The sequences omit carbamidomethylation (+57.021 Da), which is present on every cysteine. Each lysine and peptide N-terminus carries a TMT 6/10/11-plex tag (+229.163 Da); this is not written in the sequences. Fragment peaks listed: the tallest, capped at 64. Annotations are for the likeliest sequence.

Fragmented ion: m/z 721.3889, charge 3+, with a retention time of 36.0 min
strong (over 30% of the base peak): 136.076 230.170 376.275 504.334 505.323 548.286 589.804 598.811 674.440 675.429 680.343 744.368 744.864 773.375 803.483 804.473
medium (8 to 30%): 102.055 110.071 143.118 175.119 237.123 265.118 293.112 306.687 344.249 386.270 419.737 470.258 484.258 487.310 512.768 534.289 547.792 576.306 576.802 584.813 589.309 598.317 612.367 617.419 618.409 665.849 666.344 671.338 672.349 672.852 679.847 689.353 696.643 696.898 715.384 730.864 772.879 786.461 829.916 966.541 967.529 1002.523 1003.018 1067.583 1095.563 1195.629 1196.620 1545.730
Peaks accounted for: 376.28: y1 | 504.33: y2 | 617.42: y3 | 674.44: y4 | 803.48: y5 | 966.54: y6 | 1067.58: y7 | 386.27: b1 | 612.37: b3 | 306.69: b3 2+ | 419.74: b5 2+ | 484.26: b6 2+ | 512.77: b7 2+ | 1095.56: b8 | 548.29: b8 2+ | 1196.62: b9 | 598.81: b9 2+ | 680.34: b10 2+ | 744.86: b11 2+ | 1545.73: b12 | 773.38: b12 2+ | 829.92: b13 2+ | 487.31: y2-NH3 | 786.46: y5-NH3 | 589.80: b9-H2O 2+ | 671.34: b10-H2O 2+ | 715.38: p-H2O 3+ | 237.12: internal-TY-CO | 265.12: internal-TY | 293.11: internal-YE | 102.06: imm(E) | 136.08: imm(Y) | 230.17: tag ion
Candidate: RPQ(deam)PEEGATYEGIQK
Confidence in the match: 95%
PTMs: deamidation on Q3 | Molecular formula: C89[13C]8H154N22[15N]2O31 | Calculated mass: 2161.1421 Da | Precursor error: +1.3 ppm | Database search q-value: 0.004 | Precursor neutral mass: 2161.145 Da

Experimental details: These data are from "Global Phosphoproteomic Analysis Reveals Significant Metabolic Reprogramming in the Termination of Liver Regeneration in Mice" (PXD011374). The biological material was derived from Mus musculus. Cleaved with trypsin. Acquisition: HCD on Q Exactive Plus.